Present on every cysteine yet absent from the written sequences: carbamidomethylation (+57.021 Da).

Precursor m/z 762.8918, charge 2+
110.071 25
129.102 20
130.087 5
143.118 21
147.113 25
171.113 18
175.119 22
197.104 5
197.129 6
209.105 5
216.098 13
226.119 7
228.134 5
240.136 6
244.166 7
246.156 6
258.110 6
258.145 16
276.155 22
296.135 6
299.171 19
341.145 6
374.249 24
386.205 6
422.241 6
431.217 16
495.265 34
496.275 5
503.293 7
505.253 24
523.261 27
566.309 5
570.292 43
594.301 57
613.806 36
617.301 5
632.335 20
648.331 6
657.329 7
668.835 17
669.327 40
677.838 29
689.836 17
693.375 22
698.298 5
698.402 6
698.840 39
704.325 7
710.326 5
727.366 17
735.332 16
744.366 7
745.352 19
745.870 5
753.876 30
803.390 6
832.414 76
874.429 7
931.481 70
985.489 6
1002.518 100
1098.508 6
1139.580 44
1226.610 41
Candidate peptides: {"AVQSHAVAEEEARK": "near certain, 99%"}
Calculated mass: 1523.7692 Da
Mass error: -0.1 ppm
Matched intensity: 75%
Cleavages seen: 11 of 13
Source protein: MICOS complex subunit Mic60 (Immt, Q8CAQ8)
Precursor neutral mass: 1523.769 Da
Specificity: one end was not made by the enzyme
Peak annotations:
1002.52 y9
832.41 y7
931.48 y8
594.30 b6
1139.58 y10
570.29 y10 2+
1226.61 y11
669.33 y12-NH3 2+
613.81 y11 2+
495.27 a5
753.88 parent-H2O 2+
677.84 y12 2+
523.26 b5
110.07 imm. H
147.11 y1
374.25 y3
505.25 b5-H2O
143.12 a2
129.10 y1-H2O
632.34 y5
299.17 b3
171.11 b2
727.37 y13 2+
689.84 b13 2+
668.84 y12-H2O 2+
216.10 int QS
503.29 y4
985.49 y9-NH3
296.14 int SHA
386.21 b4
209.11 int HA
130.09 y1-NH3
228.13 int VQ

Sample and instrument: Derived from Mus musculus. Conditions of this sample: genotype: wild type. Digestion was done with trypsin. Instrument = Q Exactive Plus; fragmentation = HCD.